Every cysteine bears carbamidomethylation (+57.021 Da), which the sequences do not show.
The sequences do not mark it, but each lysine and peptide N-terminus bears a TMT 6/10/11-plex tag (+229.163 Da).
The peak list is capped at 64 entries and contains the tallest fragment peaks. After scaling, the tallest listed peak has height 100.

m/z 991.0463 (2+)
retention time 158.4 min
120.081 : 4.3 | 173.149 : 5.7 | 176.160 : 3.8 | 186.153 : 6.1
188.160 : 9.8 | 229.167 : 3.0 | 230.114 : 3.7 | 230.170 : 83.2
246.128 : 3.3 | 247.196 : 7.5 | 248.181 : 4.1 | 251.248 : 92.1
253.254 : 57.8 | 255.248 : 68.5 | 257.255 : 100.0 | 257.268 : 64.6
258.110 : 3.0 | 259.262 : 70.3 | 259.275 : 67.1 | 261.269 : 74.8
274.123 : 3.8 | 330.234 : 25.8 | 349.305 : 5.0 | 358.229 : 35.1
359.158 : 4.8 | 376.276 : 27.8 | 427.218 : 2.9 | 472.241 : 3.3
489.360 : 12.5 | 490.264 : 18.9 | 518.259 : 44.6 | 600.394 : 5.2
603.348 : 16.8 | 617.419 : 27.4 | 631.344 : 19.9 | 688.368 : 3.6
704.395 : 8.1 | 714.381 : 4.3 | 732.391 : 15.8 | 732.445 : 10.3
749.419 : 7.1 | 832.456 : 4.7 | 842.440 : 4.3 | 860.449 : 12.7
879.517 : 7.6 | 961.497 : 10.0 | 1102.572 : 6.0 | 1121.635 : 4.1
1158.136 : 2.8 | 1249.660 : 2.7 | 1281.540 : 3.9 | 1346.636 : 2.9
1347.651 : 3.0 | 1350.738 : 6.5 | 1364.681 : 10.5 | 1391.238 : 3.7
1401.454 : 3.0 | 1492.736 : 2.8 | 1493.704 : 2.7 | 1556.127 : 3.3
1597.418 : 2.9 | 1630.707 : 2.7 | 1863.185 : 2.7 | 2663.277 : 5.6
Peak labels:
376.276 → y1
489.360 → y2
617.419 → y3
732.445 → y4
879.517 → y5
1121.635 → y7
1350.738 → y9
358.229 → b1
518.259 → b2
631.344 → b3
732.391 → b4
860.449 → b5
1102.572 → b7
1364.681 → b9
1492.736 → b10
600.394 → y3-17
714.381 → b4-18
842.440 → b5-18
1347.651 → b9-17
330.234 → a1
490.264 → a2
603.348 → a3
704.395 → a4
832.456 → a5
359.158 → int. TQE
472.241 → int. LTQE
120.081 → imm F
230.170 → intact tag
Matches:
#1 QCLTQELFDQLK (firm)
Molecular formula: C82[13C]8H147N19[15N]2O26S
Matched intensity: 38%
Cleavages seen: 10 of 11
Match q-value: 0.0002
Stretches of unproven order: E6-L7

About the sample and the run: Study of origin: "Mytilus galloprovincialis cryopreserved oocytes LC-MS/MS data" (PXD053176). Source species: Mytilus galloprovincialis. The sample: material: oocytes; multiplexed conditions: seawater control, DMSO 1.5 M, ethylene glycol 1.5 M, each cryoprotectant with flash freezing or monitored slow freezing; fraction: 6. The protein sample was treated with trypsin for digestion. The peptides were measured on LTQ Orbitrap Elite.